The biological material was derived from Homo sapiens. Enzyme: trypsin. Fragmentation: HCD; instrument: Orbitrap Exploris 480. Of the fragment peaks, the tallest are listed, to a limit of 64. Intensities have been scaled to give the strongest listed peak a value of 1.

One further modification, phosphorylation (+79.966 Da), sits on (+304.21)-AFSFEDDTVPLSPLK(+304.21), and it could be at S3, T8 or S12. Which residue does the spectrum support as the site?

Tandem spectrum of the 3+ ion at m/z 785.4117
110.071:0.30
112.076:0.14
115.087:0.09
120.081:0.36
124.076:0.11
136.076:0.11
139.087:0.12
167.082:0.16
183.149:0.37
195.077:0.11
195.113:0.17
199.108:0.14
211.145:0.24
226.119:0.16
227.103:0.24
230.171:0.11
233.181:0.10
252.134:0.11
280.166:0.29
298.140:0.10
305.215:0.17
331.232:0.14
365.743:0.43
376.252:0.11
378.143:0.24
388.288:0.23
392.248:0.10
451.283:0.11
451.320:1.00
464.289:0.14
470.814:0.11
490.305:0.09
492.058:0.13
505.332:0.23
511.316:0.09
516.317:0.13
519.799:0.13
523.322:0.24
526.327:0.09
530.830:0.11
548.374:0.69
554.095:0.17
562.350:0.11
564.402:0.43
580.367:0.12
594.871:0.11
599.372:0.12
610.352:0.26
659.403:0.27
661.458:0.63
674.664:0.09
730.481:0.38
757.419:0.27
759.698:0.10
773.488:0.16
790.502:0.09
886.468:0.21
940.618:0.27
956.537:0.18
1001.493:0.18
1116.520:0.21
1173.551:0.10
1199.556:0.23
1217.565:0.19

S12 bears the modification, and the peptide is (+304.21)-AFSFEDDTVPLS(+79.97)PLK(+304.21). Placement on S12 fits y6 2+ at 519.799 and b8 at 1217.565; placement on T8 does not. Agreement with b3 at 610.352, b4 at 757.419 and b5 at 886.468 is found for S12 but not for S3.

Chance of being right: 0.99
What each peak is:
451.320: y1
564.402: y2
661.458: y3
331.232: y3 2+
519.799: y6 2+
376.252: b1
523.322: b2
610.352: b3
757.419: b4
886.468: b5
1001.493: b6
1116.520: b7
1217.565: b8
730.481: y4-H3PO4
365.743: y4-H3PO4 2+
940.618: y6-H3PO4
470.814: y6-H3PO4 2+
1199.556: b8-H2O
183.149: internal PL-CO
211.145: internal PL
378.143: internal PLS(+79.97)
120.081: imm F
305.215: whole tag